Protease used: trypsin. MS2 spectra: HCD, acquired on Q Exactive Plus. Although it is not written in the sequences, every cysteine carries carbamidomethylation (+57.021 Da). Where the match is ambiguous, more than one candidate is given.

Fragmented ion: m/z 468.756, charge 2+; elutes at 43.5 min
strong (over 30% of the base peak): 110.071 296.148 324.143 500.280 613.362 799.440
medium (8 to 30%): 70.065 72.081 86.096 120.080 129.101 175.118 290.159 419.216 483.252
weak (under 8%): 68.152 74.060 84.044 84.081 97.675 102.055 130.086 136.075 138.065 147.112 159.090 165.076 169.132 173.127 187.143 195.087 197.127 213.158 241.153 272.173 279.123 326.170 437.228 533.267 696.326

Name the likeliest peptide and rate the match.
- HWIPVER - very likely, 95%

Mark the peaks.
70.065 [imm P]; 72.081 [imm V]; 84.044 [imm E-H2O]; 86.096 [imm L/I]; 102.055 [imm E]; 110.071 [imm H]; 159.090 [imm W]; 169.132 [int(PV-CO)]; 175.118 [y1]; 197.127 [int(PV)]; 296.148 [a2]; 324.143 [b2]; 326.170 [int(PVE)]; 419.216 [b3-H2O]; 437.228 [b3]; 483.252 [y4-NH3]; 500.280 [y4]; 613.362 [y5]; 799.440 [y6]

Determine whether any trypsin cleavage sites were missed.
None were missed.

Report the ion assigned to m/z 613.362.
Identity of m/z 613.362: y5 - the last 5 residues (IPVER), charge 1+.